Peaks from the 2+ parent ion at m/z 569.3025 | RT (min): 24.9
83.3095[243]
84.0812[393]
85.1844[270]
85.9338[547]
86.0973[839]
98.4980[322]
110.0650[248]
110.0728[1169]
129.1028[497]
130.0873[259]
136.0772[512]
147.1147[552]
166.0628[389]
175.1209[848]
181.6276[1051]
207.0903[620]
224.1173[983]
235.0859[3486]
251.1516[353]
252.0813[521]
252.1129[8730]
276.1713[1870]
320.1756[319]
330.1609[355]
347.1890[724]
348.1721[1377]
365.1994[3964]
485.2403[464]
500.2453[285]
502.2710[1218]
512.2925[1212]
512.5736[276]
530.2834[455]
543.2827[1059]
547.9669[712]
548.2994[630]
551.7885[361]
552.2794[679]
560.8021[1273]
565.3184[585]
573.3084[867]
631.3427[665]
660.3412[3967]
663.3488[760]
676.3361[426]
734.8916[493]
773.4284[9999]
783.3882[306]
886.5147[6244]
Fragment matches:
m/z 773.4284: y7
m/z 252.1129: b2
m/z 886.5147: y8
m/z 660.3412: y6
m/z 365.1994: b3
m/z 235.0859: b2-NH3
m/z 276.1713: y2
m/z 348.1721: b3-NH3
m/z 560.8021: p-NH3^2
m/z 502.2710: y4
m/z 512.2925: y9^2
m/z 110.0728: imm. H
m/z 224.1173: a2
m/z 573.3084: y5
m/z 175.1209: y1
m/z 86.0973: imm. L/I
m/z 347.1890: b3-H2O
m/z 565.3184: b5
m/z 485.2403: y4-NH3
Candidate: NHILSAPETR, 0.99
PTMs: none | Theoretical neutral mass: 1136.5938 Da | Cleavages seen: 8 of 9 | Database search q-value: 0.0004 | Measured neutral mass: 1136.590 Da | Termini: one end was not made by the enzyme | Residues whose order the peaks leave open: P7-E8

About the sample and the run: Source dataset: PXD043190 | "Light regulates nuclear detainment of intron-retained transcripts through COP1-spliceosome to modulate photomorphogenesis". This sample is of Arabidopsis thaliana origin. Experimental condition: genotype: DCS2 overexpression (YFP tag); treatment: immunoprecipitation bait DCS2 (YFP tag). The protease used was trypsin. The peptide ions were fragmented by HCD; the mass spectrometer was Orbitrap Fusion.